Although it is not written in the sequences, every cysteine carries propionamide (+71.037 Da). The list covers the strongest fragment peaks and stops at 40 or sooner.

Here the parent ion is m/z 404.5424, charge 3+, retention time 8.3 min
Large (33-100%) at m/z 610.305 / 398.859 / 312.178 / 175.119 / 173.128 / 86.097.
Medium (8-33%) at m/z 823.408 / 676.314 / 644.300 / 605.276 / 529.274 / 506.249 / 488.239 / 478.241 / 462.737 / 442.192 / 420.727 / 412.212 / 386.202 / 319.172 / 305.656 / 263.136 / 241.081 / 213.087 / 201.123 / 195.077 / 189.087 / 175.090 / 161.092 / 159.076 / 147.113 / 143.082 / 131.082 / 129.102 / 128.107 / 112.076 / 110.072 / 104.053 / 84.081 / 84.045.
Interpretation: VTSTGK(+27.99)PGHGSR
Confidence in the match: probable, 85%
Modified residues: formylation on K6
Precursor mass error: -0.1 ppm
Share of listed intensity explained: 35%
Cleavages seen: 6 of 11
Neutral mass: 1210.605 Da
Stretches of unproven order: V1-T2, G5-K6, P7-H9, G10-S11
Peak assignments: immonium H (110.072), a2 (173.128), y1 (175.119), b2 (201.123), y6(2+) (305.656), y3 (319.172), y8(2+) (412.212), y9(2+) (462.737), y10(2+) (506.249), y6 (610.305), y8 (823.408)

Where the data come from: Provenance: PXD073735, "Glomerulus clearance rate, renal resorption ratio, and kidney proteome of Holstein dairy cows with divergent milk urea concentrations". Sample: Bos taurus. Sample details: strain: German Holstein; material: kidney cortex and medulla; medium: total mixed ration, 15% crude protein. Proteins were proteolysed with trypsin. The spectra were recorded on Q Exactive HF.